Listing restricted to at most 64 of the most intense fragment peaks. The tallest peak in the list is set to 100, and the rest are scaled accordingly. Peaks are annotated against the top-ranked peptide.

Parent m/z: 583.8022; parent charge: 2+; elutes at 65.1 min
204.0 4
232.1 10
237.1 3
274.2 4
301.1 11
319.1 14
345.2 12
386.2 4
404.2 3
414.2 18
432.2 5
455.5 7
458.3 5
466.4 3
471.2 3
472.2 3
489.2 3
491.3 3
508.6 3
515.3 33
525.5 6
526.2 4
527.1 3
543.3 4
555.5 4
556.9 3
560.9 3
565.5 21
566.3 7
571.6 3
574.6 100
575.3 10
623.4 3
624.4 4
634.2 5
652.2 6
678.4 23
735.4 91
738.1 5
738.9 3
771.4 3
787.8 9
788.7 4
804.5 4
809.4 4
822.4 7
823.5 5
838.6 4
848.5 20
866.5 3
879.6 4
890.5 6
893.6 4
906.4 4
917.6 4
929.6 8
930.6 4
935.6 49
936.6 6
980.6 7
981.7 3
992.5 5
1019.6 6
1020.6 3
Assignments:
- y2, 274.2
- y3, 345.2
- y4, 458.3
- y5, 515.3
- y6, 678.4
- y7, 735.4
- y8, 848.5
- y9, 935.6
- b2, 232.1
- b3, 319.1
- b4, 432.2
- b5, 489.2
- b6, 652.2
- b8, 822.4
- b9, 893.6
- b10, 992.5
- b3-H2O, 301.1
- b4-H2O, 414.2
- b5-H2O, 471.2
- b6-H2O, 634.2
- a2, 204.0
- a4, 404.2
- p-H2O(2+), 574.6
- b8 iso1, 823.5
- y9 iso1, 936.6
Proposed sequence: C[+57.0215]ASLGYGLAVR (confidence 0.99)
Mods: carbamidomethylation on C1 | Theoretical neutral mass: 1165.5914 Da | Mass error: -1.3 ppm | Share of listed intensity explained: 70% | Bonds covered: 9 of 10 | Source protein: DegV domain-containing protein YitS (yitS, P70945) | Observed mass: 1165.590 Da

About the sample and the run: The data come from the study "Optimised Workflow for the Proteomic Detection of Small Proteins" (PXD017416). Taxonomy: Bacillus subtilis subsp. subtilis str. 168. Recorded for this sample: strain: 168 trp+; material: cells; extract: trypsin digest; method: LTQ Orbitrap Elite, CID. The protein sample was treated with trypsin for digestion. Fragmentation technique: CID. The fragment scans are low resolution (about ±0.5 m/z).